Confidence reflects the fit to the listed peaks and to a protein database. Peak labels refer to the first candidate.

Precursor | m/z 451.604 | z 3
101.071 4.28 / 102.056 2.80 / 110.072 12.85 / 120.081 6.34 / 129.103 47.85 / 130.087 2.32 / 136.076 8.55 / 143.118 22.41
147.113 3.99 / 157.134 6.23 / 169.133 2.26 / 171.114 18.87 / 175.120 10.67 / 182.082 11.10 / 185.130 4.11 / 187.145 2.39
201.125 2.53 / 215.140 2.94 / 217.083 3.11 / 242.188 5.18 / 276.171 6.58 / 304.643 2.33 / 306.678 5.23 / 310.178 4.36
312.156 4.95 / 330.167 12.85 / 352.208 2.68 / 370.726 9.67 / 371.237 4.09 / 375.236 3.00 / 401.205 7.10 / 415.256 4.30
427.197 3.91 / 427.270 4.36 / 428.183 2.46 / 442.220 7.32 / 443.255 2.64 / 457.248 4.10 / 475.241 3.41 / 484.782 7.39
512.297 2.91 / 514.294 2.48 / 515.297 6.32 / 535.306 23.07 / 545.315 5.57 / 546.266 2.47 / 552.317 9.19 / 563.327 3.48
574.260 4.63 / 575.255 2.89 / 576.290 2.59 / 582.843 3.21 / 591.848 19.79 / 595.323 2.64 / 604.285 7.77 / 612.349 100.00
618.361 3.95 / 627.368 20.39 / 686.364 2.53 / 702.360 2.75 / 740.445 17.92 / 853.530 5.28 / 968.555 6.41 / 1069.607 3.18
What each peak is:
ion	m/z
y1	175.120
y5	515.297
y6	612.349
y6++	306.678
y7	740.445
y7++	370.726
y8	853.530
y8++	427.270
y9	968.555
y9++	484.782
y10	1069.607
y10++	535.306
y11++	591.848
y12++	627.368
b2	171.114
y6-NH3	595.323
y11-H2O++	582.843
y12-H2O++	618.361
a2	143.118
internal AL-CO	157.134
internal AL	185.130
internal LT-CO	187.145
internal LT	215.140
internal TD	217.083
internal IK	242.188
internal LTD-H2O	312.156
internal LTD	330.167
internal ALTD	401.205
internal LTDI	443.255
Candidates:
#1 VALTDIKPGSPVR | 99%
Elemental formula: C60H105N17O18
Backbone bonds with an ion: 9 of 12
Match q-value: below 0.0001
Organism: Nitratidesulfovibrio vulgaris
Order not fixed by the main ion series: G9-V12

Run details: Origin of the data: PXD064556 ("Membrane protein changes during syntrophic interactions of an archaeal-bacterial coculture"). Organisms in this study: Nitratidesulfovibrio vulgaris str. Hildenborough and Methanococcus maripaludis S2. Sample conditions: material: whole cells; medium: CCMA medium, anaerobic, 37 °C; time: stationary phase. Proteolytic enzyme: trypsin. MS instrument: Orbitrap Exploris 480 | fragmentation: HCD.